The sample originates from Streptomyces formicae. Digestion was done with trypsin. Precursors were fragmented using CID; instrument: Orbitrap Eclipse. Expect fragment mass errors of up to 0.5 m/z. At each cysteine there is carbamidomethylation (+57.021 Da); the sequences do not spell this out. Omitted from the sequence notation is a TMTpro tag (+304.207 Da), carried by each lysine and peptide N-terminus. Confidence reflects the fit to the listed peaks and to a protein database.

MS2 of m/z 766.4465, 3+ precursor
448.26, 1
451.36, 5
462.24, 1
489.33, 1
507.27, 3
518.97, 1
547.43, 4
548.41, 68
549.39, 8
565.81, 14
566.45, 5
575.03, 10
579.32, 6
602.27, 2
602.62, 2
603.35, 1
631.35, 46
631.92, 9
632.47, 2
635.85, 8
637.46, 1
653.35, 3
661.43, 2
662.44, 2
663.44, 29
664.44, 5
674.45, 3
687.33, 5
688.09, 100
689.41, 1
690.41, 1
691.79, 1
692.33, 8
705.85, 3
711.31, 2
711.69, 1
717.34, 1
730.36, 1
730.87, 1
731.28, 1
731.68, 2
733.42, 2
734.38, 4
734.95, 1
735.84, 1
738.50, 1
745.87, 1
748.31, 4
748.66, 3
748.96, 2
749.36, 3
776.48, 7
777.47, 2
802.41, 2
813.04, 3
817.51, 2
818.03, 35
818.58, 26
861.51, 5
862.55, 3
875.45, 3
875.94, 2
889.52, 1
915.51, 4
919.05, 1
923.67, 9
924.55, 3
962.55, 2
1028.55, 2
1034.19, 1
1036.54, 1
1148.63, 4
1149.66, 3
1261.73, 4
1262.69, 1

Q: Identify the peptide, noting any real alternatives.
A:
  DDQVVTSVLLFLDPK, 0.99

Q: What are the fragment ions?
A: 451.36 [y1] | 507.27 [a2] | 548.41 [y2] | 549.39 [y2 13C] | 565.81 [b8-H2O(2+)] | 575.03 [b8(2+)] | 631.35 [b9(2+)] | 663.44 [y3] | 664.44 [y3 13C] | 688.09 [b10(2+)] | 776.48 [y4] | 777.47 [y4 13C] | 818.03 [y12(2+) or b12(2+)] | 861.51 [b5] | 875.45 [b13(2+)] | 923.67 [y5] | 924.55 [y5 13C] | 1148.63 [b8] | 1261.73 [b9] | 1262.69 [b9 13C]

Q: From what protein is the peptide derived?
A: Long-chain-fatty-acid--CoA ligase (KY5_6717, A0A291QJX0), residues 467 to 481.

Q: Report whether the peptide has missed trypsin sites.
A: None were missed.